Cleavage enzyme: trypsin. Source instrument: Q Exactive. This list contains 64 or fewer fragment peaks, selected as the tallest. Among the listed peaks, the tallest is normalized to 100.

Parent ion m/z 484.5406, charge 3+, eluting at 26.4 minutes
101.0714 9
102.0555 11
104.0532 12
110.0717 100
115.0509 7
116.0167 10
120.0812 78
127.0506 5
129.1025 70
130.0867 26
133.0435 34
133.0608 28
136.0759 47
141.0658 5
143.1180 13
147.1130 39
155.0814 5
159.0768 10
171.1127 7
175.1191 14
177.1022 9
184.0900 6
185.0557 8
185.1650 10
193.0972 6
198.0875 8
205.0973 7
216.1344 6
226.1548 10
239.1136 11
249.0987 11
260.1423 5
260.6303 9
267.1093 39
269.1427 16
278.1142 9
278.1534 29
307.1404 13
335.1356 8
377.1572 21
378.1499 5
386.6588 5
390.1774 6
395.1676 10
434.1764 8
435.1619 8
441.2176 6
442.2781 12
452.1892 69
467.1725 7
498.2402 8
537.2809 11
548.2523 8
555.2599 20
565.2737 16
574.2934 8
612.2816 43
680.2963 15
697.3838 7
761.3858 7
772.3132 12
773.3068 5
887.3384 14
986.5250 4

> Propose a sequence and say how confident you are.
{"HEQGIDC[Carbamidomethyl]GGGYMK": "99%"}

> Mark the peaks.
101.0714	Imm-Q
102.0555	Imm-E
104.0532	Imm-M
110.0717	Imm-H
115.0509	int. GG
129.1025	y1-H2O
130.0867	y1-NH3
133.0435	Imm-C(cam)
136.0759	Imm-Y
143.1180	int. GI-CO
147.1130	y1
171.1127	int. GI
198.0875	b3^2
239.1136	a2
249.0987	b2-H2O
260.1423	y2-H2O
267.1093	b2
278.1142	int. GGY
278.1534	y2
335.1356	int. GGGY
377.1572	b3-H2O
378.1499	y7-NH3^2
386.6588	y7^2
395.1676	b3
434.1764	b4-H2O
435.1619	b4-NH3
441.2176	y3
452.1892	b4
498.2402	y4
537.2809	a5
548.2523	b5-NH3
555.2599	y5
565.2737	b5
612.2816	y6
680.2963	b6
772.3132	y7
887.3384	y8